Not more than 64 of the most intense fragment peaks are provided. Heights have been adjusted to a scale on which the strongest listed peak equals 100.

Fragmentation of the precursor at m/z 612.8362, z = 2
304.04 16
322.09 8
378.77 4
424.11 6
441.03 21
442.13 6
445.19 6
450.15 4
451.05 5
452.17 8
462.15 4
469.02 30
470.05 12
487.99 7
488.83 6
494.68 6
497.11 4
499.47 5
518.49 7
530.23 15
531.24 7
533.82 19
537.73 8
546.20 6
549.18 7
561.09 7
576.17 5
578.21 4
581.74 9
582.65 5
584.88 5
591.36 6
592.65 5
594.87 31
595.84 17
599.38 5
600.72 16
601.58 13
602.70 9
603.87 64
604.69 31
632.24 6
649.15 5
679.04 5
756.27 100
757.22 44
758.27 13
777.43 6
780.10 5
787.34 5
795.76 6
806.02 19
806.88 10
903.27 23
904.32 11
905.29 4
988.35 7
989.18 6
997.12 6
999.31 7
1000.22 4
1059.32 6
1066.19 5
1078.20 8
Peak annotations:
756.27 y7
603.87 parent-H2O²⁺
757.22 y7 isotope
469.02 b4
903.27 y8
441.03 a4
533.82 y9²⁺
304.04 b3-H2O
470.05 b4 isotope
904.32 y8 isotope
322.09 b3
546.20 y5
445.19 y4
780.10 b7
451.05 b4-H2O
679.04 b6
Sequence: GTYFPITAVQK, very high, 99%
Calculated mass: 1223.6550 Da | Bonds covered: 5 of 10 | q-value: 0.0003 | From protein: Uncharacterized protein (KP509_18G038300, A0A8T2STD8) | Taxon: Ceratopteris richardii | Measured neutral mass: 1223.658 Da

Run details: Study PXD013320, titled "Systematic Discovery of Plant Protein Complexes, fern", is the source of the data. Material from Ceratopteris richardii was analysed. The sample: run type: fraction series; material: frond extract; extract: native extract, size exclusion chromatography. Peptides were generated by digestion with trypsin. Recorded on Orbitrap Fusion. Low-resolution MS/MS; allow 0.5 m/z on fragment masses.